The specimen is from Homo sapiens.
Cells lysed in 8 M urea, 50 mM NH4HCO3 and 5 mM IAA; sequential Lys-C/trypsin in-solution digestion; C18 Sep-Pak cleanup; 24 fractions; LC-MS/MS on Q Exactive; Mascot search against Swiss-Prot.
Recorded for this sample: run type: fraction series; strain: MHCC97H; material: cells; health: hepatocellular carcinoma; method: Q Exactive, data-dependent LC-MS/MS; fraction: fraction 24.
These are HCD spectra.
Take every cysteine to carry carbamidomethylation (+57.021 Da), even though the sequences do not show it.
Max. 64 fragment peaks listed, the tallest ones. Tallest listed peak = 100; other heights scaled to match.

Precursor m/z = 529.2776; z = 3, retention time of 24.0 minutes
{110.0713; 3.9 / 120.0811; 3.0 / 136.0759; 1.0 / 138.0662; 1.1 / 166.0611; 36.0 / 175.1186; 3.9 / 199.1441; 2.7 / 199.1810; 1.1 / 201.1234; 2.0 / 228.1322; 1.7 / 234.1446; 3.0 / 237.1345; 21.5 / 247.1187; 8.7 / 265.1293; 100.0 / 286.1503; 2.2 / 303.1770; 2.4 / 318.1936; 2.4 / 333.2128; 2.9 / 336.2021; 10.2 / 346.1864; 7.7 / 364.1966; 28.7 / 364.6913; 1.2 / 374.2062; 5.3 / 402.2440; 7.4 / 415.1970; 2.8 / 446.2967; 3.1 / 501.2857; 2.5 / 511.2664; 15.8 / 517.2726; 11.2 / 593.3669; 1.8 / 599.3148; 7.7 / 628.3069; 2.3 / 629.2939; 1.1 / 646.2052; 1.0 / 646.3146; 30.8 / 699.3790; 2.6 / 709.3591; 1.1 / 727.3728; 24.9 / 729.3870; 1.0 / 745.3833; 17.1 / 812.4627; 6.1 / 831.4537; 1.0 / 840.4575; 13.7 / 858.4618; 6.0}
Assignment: EREIAQLVEDVQR as its M+1 isotope (probable, 90%)
Bonds covered: 10 of 12
Protein's organism: Homo sapiens
Measured neutral mass: 1584.811 Da (M+1 peak)
Stretches of unproven order: E1-R2, I4-A5
Peak labels:
y1 +R: 175.1186
y2 +Q: 303.1770
y3 +V: 402.2440
y4 +D: 517.2726
y5 +E: 646.3146
y6 +V: 745.3833
y7 +L: 858.4618
b2 +ER: 286.1503
b3 +E: 415.1970
b5 +IA: 599.3148
b6 +Q: 727.3728
b7 +L: 840.4575
y5-H2O: 628.3069
y5-NH3: 629.2939
b6-H2O: 709.3591
a6: 699.3790
a7: 812.4627